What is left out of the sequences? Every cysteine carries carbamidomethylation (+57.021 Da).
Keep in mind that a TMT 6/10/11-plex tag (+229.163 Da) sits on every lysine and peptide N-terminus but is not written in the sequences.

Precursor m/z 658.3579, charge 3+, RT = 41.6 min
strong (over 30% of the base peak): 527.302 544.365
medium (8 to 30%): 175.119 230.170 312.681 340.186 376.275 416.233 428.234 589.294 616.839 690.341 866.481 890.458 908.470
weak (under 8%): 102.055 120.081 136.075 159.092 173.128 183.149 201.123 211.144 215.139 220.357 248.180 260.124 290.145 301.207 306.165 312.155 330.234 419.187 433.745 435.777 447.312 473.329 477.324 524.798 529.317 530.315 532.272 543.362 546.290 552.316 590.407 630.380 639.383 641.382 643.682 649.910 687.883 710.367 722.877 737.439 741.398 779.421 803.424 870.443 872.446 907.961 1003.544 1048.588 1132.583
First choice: not identified

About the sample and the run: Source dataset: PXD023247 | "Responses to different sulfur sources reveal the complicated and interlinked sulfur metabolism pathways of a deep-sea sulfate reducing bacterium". The sample was prepared from Oceanidesulfovibrio marinus. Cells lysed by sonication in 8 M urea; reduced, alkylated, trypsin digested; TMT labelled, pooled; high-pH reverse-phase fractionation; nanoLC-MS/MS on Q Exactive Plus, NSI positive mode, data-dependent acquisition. Sample details: run type: fraction series; strain: CS1; material: cells. The peptides result from digestion with trypsin. The mass spectrometer used was Q Exactive Plus, with HCD as the fragmentation method.